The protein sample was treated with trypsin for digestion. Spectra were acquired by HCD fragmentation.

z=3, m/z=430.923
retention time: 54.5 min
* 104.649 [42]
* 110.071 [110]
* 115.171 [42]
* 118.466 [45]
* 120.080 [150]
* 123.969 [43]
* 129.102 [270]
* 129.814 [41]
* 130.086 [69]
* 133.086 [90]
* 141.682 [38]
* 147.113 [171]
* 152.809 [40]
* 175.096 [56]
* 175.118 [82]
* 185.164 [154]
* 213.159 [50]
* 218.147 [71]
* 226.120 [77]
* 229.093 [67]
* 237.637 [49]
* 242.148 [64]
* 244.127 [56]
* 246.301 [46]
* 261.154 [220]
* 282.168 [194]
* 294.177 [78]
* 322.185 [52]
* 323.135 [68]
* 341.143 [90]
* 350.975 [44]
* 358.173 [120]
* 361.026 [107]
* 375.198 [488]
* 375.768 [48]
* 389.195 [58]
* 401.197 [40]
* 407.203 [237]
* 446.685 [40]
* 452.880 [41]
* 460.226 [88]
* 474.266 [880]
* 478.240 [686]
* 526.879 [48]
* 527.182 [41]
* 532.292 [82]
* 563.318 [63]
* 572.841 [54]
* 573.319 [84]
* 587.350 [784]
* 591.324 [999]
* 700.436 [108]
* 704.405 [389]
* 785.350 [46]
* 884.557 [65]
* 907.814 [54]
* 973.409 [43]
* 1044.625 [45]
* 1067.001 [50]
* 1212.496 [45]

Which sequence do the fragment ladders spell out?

Precursor record: m/z 430.923 | charge 3+ | neutral mass 1289.747 Da.

y ladder, read from the C-terminal end, beginning with water plus a proton (19.018):
y1 147.113: +128.095 = K
y2 261.154: +114.041 = N
y3 375.198: +114.044 = N
y4 474.266: +99.068 = V
y5 587.350: +113.084 = L/I
y6 700.436: +113.086 = L/I
y8 884.557: +184.121 = a gap that fits A + L/I (order open)
Delta mass, final y ion to intact peptide (MH+): 406.20 = residues left unassigned

The b ladder begins at 1.007 (a proton) and is read from the N-terminus:
b(n) 407.203: +406.196 = residues left unassigned
b(n) 478.240: +71.037 = A
b(n) 591.324: +113.084 = L/I
b(n) 704.405: +113.081 = L/I

Combined: [406.196 Da]ALLLVNNK. These steps give only the mass of each gap. Each L may be isoleucine.

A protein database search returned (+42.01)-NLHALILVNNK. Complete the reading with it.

406.196 Da is (+42.01)-NLH, whose residues add up to 406.196.
Total: 1289.746 Da calculated, 1289.747 Da from the precursor.

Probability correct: 0.99
Annotated peaks: 110.07 [Imm-H] | 129.10 [y1-H2O] | 130.09 [y1-NH3] | 147.11 [y1] | 185.16 [internal LV-CO] | 213.16 [internal LV] | 229.09 [internal NN] | 237.64 [y4^2] | 242.15 [a2] | 244.13 [y2-NH3] | 261.15 [y2] | 294.18 [y5^2] | 322.19 [internal LHA] | 358.17 [y3-NH3] | 375.20 [y3] | 389.20 [b3-H2O] | 407.20 [b3] | 460.23 [b4-H2O] | 474.27 [y4] | 478.24 [b4] | 573.32 [b5-H2O] | 587.35 [y5] | 591.32 [b5] | 700.44 [y6] | 704.41 [b6] | 884.56 [y8]